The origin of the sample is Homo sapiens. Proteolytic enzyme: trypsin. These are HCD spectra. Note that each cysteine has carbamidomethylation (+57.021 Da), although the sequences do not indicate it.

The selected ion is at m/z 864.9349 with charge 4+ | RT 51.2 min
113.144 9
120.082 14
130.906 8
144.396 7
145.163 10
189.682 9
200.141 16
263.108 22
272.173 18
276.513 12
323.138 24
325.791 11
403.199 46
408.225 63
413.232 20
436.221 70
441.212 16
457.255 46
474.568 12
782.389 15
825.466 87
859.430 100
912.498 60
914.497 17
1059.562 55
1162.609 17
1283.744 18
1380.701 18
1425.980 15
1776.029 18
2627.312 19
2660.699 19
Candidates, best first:
1. QPNISVMQSPLVGVTSTPGTGQSMFSPASIGQPR - 60%
Precursor neutral mass: 3455.710 Da
Interpreted peaks: imm(F) (120.08); y2 (272.17); b3-NH3 (323.14); internal FSPA (403.20); y8 2+ (413.23); b4-NH3 (436.22); internal PGTGQ (441.21); y4 (457.26); y15 2+ (782.39); y8 (825.47); y17 2+ (859.43); y9 (912.50); y10 (1059.56)